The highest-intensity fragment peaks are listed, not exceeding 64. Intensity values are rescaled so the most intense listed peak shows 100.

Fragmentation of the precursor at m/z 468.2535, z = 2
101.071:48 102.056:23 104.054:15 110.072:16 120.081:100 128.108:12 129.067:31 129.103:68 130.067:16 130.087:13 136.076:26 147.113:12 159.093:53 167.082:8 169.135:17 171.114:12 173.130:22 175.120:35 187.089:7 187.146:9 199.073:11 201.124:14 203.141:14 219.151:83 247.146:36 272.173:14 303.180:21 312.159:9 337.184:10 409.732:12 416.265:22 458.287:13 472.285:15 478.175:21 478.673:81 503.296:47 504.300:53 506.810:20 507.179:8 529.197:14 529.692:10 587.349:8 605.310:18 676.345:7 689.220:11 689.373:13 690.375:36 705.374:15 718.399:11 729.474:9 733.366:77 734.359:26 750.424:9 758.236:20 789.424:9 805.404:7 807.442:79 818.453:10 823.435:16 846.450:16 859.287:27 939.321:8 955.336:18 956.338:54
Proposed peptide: GAGYRVELA - secure, 99%
PTMs: none
Formula: C41H66N12O13
Calculated mass: 934.4872 Da
Precursor error: +5.6 ppm
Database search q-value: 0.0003
Protein match: Stage 0 sporulation protein A homolog (DEACI_2795, A0A8S0WII9)
Protein's organism: Acididesulfobacillus acetoxydans
Measured neutral mass: 934.492 Da
Order taken from the database: G1-A2, R5-E7
Fragment annotation:
- y7, 807.442
- b7, 733.366
- a2, 101.071
- b2, 129.067
- immonium Y, 136.076
- immonium E, 102.056
- b8, 846.450
- a7, 705.374
- y2, 203.141
- a8, 818.453
- y7-18, 789.424
- y6, 750.424
- y5, 587.349

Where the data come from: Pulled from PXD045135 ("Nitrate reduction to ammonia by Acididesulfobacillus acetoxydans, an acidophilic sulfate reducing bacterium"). This sample is of Acididesulfobacillus acetoxydans origin. Conditions of this sample: strain: DSM 29876; material: cells; medium: anoxic basal medium with glycerol and yeast extract; time: mid-exponential phase; treatment: sulfate as electron acceptor (20 mM sulfate). The proteins underwent trypsin digestion. Fragment spectra were generated by HCD and measured on Orbitrap Exploris 480.